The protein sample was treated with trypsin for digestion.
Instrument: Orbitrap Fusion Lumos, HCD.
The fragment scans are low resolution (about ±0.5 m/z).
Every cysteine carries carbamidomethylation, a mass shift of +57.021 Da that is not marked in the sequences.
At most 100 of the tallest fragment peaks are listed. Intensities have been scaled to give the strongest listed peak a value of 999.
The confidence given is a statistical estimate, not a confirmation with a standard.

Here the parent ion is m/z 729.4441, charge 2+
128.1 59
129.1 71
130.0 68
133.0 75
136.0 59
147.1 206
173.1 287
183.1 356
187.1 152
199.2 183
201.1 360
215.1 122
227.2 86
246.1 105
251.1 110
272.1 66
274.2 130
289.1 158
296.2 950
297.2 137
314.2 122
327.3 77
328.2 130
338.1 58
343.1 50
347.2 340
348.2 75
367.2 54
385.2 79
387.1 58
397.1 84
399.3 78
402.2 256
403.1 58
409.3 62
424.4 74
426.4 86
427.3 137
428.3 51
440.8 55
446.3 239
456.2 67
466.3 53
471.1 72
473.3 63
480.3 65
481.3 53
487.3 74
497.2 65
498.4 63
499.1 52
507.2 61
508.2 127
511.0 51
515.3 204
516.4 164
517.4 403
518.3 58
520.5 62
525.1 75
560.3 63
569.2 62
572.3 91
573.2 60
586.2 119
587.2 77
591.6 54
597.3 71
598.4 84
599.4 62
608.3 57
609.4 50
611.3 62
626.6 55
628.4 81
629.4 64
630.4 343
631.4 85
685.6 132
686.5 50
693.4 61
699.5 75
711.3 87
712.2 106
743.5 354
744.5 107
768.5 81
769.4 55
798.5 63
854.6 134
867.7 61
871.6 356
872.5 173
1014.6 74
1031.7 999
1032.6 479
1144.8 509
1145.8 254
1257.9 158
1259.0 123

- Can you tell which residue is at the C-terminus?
  That is lysine (K).

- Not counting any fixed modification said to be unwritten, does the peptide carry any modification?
  No.

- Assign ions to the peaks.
  147.1 y1 +K | 246.1 y2 +V | 347.2 y3 +T | 446.3 y4 +V | 517.4 y5 +A | 630.4 y6 +L | 743.5 y7 +L | 871.6 y8 +Q | 1031.7 y9 +C | 1144.8 y10 +L | 1257.9 y11 +L | 201.1 b2 +VT | 314.2 b3 +L | 427.3 b4 +L | 129.1 y1-H2O | 854.6 y8-NH3 | 1014.6 y9-NH3 | 183.1 b2-H2O | 296.2 b3-H2O | 409.3 b4-H2O | 173.1 a2 | 399.3 a4 | 518.3 y5+i | 631.4 y6+i | 744.5 y7+i | 872.5 y8+i | 1032.6 y9+i | 1145.8 y10+i | 1259.0 y11+i

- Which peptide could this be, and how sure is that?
  VTLLCQLLAVTVK
Match probability: 0.99

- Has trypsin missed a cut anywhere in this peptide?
  None were missed.